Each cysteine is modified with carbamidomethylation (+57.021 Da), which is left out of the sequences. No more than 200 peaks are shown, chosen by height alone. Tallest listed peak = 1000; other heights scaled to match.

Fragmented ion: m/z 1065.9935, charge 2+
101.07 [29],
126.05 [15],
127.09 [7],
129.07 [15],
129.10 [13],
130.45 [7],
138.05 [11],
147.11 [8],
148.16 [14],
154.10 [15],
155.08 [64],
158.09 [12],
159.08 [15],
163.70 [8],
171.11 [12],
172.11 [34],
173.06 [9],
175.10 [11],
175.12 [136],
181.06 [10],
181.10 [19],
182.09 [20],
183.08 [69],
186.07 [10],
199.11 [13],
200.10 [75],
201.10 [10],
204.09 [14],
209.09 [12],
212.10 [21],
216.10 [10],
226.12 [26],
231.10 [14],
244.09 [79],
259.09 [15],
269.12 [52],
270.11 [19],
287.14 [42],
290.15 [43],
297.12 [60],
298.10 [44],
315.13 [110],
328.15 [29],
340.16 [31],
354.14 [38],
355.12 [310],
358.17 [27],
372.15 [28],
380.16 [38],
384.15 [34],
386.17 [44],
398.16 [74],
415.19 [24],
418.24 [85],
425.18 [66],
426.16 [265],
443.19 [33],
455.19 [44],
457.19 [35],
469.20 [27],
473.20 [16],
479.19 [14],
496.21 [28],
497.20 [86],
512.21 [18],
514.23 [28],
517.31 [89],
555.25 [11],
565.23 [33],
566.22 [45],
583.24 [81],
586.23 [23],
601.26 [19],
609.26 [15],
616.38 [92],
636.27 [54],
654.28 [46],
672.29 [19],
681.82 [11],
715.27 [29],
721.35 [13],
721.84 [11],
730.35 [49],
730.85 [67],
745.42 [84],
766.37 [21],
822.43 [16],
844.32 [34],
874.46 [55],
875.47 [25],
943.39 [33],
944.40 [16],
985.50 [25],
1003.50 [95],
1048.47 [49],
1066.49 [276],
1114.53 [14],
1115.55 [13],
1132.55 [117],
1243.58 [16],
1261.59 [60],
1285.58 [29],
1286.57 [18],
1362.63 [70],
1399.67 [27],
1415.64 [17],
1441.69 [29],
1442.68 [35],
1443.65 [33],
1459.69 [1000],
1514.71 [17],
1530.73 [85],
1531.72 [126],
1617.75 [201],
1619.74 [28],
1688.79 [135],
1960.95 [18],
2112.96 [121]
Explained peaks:
101.07  a1
129.07  internal GA
158.09  y1-NH3
159.08  internal AS
171.11  internal PT-CO
172.11  a2
173.06  internal DG
175.12  y1
181.10  internal PT-H2O
182.09  b2-H2O
183.08  b2-NH3
199.11  internal PT
200.10  b2
201.10  b2 iso1
231.10  internal TE
244.09  internal ADG
259.09  internal EE
287.14  a3
290.15  y2
297.12  b3-H2O
298.10  b3-NH3
315.13  b3
328.15  internal PTE
354.14  b4-H2O
355.12  b4-NH3
372.15  b4
415.19  a5
418.24  y3
425.18  b5-H2O
426.16  b5-NH3
443.19  b5
457.19  internal PTEE
496.21  b6-H2O
497.20  b6-NH3
514.23  b6
517.31  y4
583.24  b7-H2O
601.26  b7
616.38  y5
654.28  b8-H2O
672.29  b8
681.82  y11++
715.27  internal PTEEEE
721.35  y12-H2O++
730.35  y12++
745.42  y6
874.46  y7
1003.50  y8
1114.53  y9-H2O
1132.55  y9
1243.58  y10-H2O
1261.59  y10
1362.63  y11
1441.69  y12-H2O
1442.68  y12-NH3
1459.69  y12
1530.73  y13
1617.75  y14
1688.79  y15
Sequence: QADGAASAPTEEEEEVVKDR
Certainty: confident
Mods: none; Calculated mass: 2129.9713 Da; Precursor mass error: +0.5 ppm; Cleavages seen: 18 of 19; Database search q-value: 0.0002; Neutral mass: 2129.972 Da; Residues the ladder does not order: Q1-A2

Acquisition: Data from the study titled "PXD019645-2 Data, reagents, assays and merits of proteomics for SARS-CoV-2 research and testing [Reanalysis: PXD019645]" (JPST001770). The study provides deep-scale proteomes of cell lines used in SARS-CoV-2 research (Calu-3, Caco-2, ACE2-transfected A549 and Vero E6) and follows proteome changes in Vero E6 cells on viral infection. It also builds spectral libraries for DIA and PRM assays of SARS-CoV-2 proteins. Proteolytic enzyme: trypsin. What were the spectra measured on? Orbitrap Fusion Lumos.